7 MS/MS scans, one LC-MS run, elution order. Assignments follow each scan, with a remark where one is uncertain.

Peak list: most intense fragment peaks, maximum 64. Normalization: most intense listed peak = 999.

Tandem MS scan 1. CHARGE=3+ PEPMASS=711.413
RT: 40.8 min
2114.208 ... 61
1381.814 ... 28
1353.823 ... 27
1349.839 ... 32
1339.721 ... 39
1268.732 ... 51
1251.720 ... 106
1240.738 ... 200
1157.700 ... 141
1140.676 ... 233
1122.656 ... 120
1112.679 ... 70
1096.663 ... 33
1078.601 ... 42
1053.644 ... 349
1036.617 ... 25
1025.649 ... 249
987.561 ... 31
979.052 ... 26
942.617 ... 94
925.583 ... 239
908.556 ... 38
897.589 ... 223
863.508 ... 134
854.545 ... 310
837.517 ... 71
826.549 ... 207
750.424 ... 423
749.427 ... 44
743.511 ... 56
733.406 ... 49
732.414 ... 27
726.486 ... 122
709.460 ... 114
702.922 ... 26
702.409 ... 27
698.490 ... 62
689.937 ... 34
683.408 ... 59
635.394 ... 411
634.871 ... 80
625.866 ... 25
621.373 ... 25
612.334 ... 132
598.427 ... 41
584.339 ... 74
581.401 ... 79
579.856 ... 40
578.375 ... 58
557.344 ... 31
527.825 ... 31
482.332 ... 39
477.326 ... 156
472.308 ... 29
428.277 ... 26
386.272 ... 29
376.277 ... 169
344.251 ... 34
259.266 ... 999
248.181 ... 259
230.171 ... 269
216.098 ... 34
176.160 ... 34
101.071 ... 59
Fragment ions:
m/z 376.277: y1 +K(tmt)
m/z 477.326: y2 +T
m/z 578.375: y3 +T
m/z 635.394: y4 +G
m/z 750.424: y5 +N(deam)
m/z 863.508: y6 +L
m/z 1078.601: y8 +SQ
m/z 386.272: b1 +(tmt)-R
m/z 598.427: b3 +LV
m/z 726.486: b4 +Q
m/z 854.545: b5 +Q
m/z 925.583: b6 +A
m/z 1053.644: b7 +Q
m/z 1140.676: b8 +S
m/z 1268.732: b9 +Q
m/z 634.871: b9(2+)
m/z 1381.814: b10 +L
m/z 732.414: y5-18
m/z 482.332: b2-17
m/z 581.401: b3-17
m/z 709.460: b4-17
m/z 837.517: b5-17
m/z 908.556: b6-17
m/z 1036.617: b7-17
m/z 1122.656: b8-18
m/z 625.866: b9-18(2+)
m/z 698.490: a4
m/z 826.549: a5
m/z 897.589: a6
m/z 1025.649: a7
m/z 1112.679: a8
m/z 1240.738: a9
m/z 1353.823: a10
m/z 216.098: internal QS
m/z 101.071: immonium Q
m/z 230.171: tag ion
Rank 1: (tmt)-RLVQQAQSQLN(deam)GTTK(tmt) via the M+1 peak (confidence 90%)
Chemical formula: C85[13C]8H161N25[15N]2O29
Calculated mass: 2130.2163 Da

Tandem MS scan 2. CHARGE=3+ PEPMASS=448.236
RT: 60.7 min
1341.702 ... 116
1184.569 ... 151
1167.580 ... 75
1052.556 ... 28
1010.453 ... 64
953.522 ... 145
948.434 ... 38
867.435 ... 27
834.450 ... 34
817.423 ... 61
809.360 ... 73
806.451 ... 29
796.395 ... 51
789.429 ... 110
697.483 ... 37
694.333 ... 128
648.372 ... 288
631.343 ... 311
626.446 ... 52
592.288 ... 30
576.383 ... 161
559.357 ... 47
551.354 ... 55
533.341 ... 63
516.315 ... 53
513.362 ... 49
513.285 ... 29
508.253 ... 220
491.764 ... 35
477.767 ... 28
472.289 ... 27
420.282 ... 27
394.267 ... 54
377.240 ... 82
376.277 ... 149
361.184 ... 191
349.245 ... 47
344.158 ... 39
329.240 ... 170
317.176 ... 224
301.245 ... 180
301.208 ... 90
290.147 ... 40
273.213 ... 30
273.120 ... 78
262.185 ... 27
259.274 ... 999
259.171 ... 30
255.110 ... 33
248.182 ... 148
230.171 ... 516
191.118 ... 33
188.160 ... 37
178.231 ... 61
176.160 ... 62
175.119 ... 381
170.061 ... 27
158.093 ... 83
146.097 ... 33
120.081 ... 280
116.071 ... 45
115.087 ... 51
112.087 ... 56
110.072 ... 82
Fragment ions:
m/z 175.119: y1 +R
m/z 290.147: y2 +D
m/z 361.184: y3 +A
m/z 508.253: y4 +F
m/z 694.333: y5 +W
m/z 809.360: y6 +D
m/z 377.240: b1 +(tmt)-F
m/z 533.341: b2 +R
m/z 648.372: b3 +D
m/z 834.450: b4 +W
m/z 1052.556: b6 +FA
m/z 1167.580: b7 +D
m/z 158.093: y1-17
m/z 273.120: y2-17
m/z 344.158: y3-17
m/z 948.434: y7-17
m/z 516.315: b2-17
m/z 631.343: b3-17
m/z 817.423: b4-17
m/z 349.245: a1
m/z 806.451: a4
m/z 1341.702: p
m/z 112.087: immonium R-17
m/z 120.081: immonium F
m/z 230.171: tag ion
Rank 1: (tmt)-FRDWFADR via the M+1 peak (confidence 99%)
Chemical formula: C60[13C]4H89N16[15N]O15
Calculated mass: 1340.6829 Da

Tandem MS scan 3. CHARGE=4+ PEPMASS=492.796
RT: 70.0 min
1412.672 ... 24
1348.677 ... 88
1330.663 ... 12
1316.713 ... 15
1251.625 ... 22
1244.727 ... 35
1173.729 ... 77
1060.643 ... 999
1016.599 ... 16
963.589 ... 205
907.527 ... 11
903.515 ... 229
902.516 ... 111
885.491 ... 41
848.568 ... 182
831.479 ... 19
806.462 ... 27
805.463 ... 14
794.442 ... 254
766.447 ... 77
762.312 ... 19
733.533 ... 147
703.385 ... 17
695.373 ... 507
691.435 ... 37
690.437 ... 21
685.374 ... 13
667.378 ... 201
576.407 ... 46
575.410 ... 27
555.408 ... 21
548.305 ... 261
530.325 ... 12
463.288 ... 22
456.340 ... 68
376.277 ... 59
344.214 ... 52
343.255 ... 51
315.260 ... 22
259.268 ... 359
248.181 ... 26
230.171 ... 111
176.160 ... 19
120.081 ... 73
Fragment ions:
m/z 376.277: y1 +K(tmt)
m/z 733.533: y2 +K(tmt)
m/z 848.568: y3 +D
m/z 963.589: y4 +D
m/z 1060.643: y5 +P
m/z 1173.729: y6 +I
m/z 344.214: b1 +(tmt)-N
m/z 548.305: b3 +FG
m/z 695.373: b4 +F
m/z 794.442: b5 +V
m/z 907.527: b6 +I
m/z 463.288: a2
m/z 667.378: a4
m/z 766.447: a5
m/z 685.374: internal PDDK(tmt)
m/z 120.081: immonium F
m/z 230.171: tag ion
Rank 1: (tmt)-NFGFVIPDDK(tmt)K(tmt) via the M+1 peak (confidence 99%)
Chemical formula: C84[13C]12H150N17[15N]3O23
Calculated mass: 1966.1496 Da

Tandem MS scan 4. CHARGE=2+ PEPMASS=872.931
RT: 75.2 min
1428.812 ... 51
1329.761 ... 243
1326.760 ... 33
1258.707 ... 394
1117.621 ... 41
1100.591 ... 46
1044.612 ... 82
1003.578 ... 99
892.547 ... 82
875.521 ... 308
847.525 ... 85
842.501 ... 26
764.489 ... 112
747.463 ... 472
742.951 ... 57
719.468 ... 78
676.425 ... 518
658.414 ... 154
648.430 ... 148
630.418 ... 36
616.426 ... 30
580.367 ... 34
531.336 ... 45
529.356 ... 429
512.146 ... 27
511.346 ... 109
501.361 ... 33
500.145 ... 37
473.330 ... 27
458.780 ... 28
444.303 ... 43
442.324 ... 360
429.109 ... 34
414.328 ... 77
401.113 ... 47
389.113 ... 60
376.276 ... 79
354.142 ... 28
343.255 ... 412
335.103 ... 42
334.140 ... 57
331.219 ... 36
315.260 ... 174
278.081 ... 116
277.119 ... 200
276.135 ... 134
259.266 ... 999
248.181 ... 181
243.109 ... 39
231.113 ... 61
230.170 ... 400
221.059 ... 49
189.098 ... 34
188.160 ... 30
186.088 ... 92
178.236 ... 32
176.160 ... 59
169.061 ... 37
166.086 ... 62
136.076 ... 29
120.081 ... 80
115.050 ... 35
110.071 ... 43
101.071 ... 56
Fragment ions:
m/z 166.086: y1 +F
m/z 343.255: b1 +(tmt)-L
m/z 442.324: b2 +V
m/z 529.356: b3 +S
m/z 676.425: b4 +F
m/z 747.463: b5 +A
m/z 276.135: y2-18
m/z 277.119: y2-17
m/z 334.140: y3-17
m/z 511.346: b3-18
m/z 658.414: b4-18
m/z 315.260: a1
m/z 414.328: a2
m/z 501.361: a3
m/z 648.430: a4
m/z 719.468: a5
m/z 243.109: internal GGQ
m/z 101.071: immonium Q
m/z 120.081: immonium F
m/z 230.170: tag ion
Rank 1: (tmt)-LVSFAEQQM(ox)GGGQF via the M+1 peak (confidence 55%)

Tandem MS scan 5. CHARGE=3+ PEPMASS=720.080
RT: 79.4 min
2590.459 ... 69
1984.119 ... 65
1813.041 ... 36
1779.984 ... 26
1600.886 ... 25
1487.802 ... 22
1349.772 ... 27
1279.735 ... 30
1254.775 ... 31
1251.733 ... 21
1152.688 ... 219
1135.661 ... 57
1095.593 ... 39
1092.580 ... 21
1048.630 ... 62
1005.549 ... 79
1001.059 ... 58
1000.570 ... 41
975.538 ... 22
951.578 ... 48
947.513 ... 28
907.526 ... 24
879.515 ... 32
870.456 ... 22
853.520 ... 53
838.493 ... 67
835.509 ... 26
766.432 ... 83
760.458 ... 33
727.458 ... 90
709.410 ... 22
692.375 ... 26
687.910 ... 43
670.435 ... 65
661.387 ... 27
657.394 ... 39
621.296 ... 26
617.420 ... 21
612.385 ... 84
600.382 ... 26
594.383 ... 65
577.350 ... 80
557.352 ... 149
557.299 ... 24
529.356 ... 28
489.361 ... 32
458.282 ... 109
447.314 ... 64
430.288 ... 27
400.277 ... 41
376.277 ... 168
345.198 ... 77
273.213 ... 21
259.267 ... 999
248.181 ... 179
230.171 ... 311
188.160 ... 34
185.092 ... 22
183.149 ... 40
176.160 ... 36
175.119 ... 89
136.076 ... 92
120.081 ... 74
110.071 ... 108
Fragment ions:
m/z 175.119: y1 +R
m/z 612.385: y5
m/z 1152.688: y10
m/z 1487.802: y13 +GYD
m/z 1600.886: y14 +I
m/z 1813.041: y16 +LV
m/z 345.198: b1 +(tmt)-D
m/z 458.282: b2 +L
m/z 557.352: b3 +V
m/z 670.435: b4 +I
m/z 727.458: b5 +G
m/z 1005.549: b7 +YD
m/z 1092.580: b8 +S
m/z 838.493: y7-17
m/z 951.578: y8-17
m/z 1048.630: y9-17
m/z 1135.661: y10-17
m/z 430.288: a2
m/z 529.356: a3
m/z 136.076: immonium Y
m/z 230.171: tag ion
Rank 1: (tmt)-DLVIGYDSPLSRPLNLR via the M+1 peak (confidence 99%)
Chemical formula: C94[13C]4H162N25[15N]O28
Calculated mass: 2156.2156 Da

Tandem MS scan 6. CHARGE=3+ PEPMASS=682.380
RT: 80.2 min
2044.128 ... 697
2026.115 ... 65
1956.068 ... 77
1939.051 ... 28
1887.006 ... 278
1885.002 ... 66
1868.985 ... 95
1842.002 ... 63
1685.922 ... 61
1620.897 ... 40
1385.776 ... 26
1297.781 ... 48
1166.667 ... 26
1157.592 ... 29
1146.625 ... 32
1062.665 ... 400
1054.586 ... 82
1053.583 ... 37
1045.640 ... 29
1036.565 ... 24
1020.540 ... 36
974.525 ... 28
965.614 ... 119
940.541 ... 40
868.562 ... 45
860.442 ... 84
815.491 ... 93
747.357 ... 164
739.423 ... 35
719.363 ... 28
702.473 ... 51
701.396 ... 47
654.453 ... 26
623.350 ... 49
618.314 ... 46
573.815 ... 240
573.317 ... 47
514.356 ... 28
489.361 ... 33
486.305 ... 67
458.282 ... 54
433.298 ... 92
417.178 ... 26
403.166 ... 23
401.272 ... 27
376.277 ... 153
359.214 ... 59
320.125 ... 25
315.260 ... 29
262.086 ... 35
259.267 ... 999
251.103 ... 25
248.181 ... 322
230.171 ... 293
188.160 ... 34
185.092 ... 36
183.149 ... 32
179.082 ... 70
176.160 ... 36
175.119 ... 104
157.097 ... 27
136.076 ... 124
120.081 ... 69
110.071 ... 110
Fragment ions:
m/z 175.119: y1 +R
m/z 486.305: y4 +PLT
m/z 359.214: b1 +(tmt)-E
m/z 458.282: b2 +V
m/z 618.314: b3 +C(cam)
m/z 747.357: b4 +E
m/z 860.442: b5 +L
m/z 739.423: y6-17
m/z 1053.583: y9-17
m/z 1166.667: y10-17
m/z 719.363: a4
m/z 230.171: tag ion
m/z 1054.586: y9-17 isotope
Rank 1: (tmt)-EVC(cam)ELLNSLNRPLTR via the M+2 peak (confidence 90%)
Chemical formula: C84[13C]4H152N25[15N]O27S
Calculated mass: 2042.1145 Da

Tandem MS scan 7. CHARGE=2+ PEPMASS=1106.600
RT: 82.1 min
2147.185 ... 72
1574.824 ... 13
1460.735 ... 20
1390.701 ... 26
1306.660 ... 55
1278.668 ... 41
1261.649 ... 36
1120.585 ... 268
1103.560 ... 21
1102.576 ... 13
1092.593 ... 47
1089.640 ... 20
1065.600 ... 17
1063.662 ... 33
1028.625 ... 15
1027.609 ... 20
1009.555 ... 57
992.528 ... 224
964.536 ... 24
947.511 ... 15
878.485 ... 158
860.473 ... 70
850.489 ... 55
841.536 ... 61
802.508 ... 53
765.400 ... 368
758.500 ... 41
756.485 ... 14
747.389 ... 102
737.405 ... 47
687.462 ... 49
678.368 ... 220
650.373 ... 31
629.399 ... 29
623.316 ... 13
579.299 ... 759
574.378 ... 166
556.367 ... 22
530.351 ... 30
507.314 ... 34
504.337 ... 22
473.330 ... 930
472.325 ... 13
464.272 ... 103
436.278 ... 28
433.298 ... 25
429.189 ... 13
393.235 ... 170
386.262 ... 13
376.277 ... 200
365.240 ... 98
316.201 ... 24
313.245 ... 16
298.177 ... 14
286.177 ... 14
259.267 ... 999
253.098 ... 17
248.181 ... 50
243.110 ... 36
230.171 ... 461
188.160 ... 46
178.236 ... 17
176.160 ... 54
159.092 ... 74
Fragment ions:
m/z 376.277: y1 +K(tmt)
m/z 473.330: y2 +P
m/z 574.378: y3 +T
m/z 687.462: y4 +L
m/z 758.500: y5 +A
m/z 393.235: b1 +(tmt)-Y
m/z 464.272: b2 +A
m/z 579.299: b3 +D
m/z 678.368: b4 +V
m/z 765.400: b5 +S
m/z 878.485: b6 +L
m/z 992.528: b7 +N
m/z 1120.585: b8 +Q
m/z 1306.660: b9 +W
m/z 556.367: y3-18
m/z 841.536: y6-64
m/z 747.389: b5-18
m/z 860.473: b6-18
m/z 1102.576: b8-18
m/z 1103.560: b8-17
m/z 1460.735: b11-64
m/z 365.240: a1
m/z 436.278: a2
m/z 650.373: a4
m/z 737.405: a5
m/z 850.489: a6
m/z 964.536: a7
m/z 1092.593: a8
m/z 1278.668: a9
m/z 243.110: internal NQ
m/z 286.177: internal ALT
m/z 429.189: internal NQW
m/z 159.092: immonium W
m/z 230.171: tag ion
Rank 1: (tmt)-YADVSLNQWM(ox)ALTPK(tmt) via the M+1 peak (confidence 99%)
Chemical formula: C95[13C]8H161N21[15N]2O28S
Calculated mass: 2210.1811 Da

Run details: Species sampled: Bacillus subtilis PY79. Sample conditions: strain: PY79; material: mature spores; extract: high pH reversed-phase peptide fraction; fraction: 6. enzyme=trypsin. Instrument for these spectra: Orbitrap Fusion.